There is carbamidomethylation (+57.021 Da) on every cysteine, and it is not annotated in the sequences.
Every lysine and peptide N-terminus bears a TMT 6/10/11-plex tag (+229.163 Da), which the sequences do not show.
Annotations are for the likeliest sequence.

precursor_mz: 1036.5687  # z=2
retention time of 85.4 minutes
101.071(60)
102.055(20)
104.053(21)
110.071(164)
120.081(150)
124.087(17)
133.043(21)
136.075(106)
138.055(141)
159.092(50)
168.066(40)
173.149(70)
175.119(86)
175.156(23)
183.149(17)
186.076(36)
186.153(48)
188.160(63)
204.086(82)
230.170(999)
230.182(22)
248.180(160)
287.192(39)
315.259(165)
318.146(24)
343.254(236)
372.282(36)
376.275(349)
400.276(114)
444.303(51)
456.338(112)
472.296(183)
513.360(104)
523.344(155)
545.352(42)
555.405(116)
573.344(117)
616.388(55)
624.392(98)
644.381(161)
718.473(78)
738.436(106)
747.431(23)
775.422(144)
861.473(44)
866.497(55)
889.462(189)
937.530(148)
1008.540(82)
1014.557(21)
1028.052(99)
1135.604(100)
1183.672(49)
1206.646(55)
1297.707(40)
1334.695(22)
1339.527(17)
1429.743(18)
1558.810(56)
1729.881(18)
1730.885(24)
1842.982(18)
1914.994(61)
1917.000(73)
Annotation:
376.275	y1+
523.344	y2+
624.392	y3+
738.436	y4+
866.497	y5+
937.530	y6+
1183.672	y8+
1297.707	y9+
1729.881	y13+
343.254	b1+
472.296	b2+
573.344	b3+
644.381	b4+
775.422	b5+
889.462	b6+
1135.604	b8+
1206.646	b9+
1334.695	b10+
315.259	a1+
444.303	a2+
545.352	a3+
616.388	a4+
747.431	a5+
861.473	a6+
1028.052	prec-NH3++
101.071	imm(Q)
102.055	imm(E)
104.053	imm(M)
120.081	imm(F)
230.170	intact tag
1730.885	y13+ isotope
Shortlist:
- LETAMNFVAQNTFK (99%)
Modifications: only the fixed ones; Chemical formula: C88[13C]8H152N20[15N]2O26S; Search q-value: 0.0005; Organism: Oreochromis niloticus; Precursor neutral mass: 2071.123 Da

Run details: Material from Oreochromis niloticus niloticus was analysed. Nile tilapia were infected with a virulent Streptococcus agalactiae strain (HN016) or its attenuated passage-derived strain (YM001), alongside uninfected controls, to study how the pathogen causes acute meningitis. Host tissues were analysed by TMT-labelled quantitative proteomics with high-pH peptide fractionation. The proteins underwent trypsin digestion. Note that the data were acquired on Q Exactive with HCD fragmentation.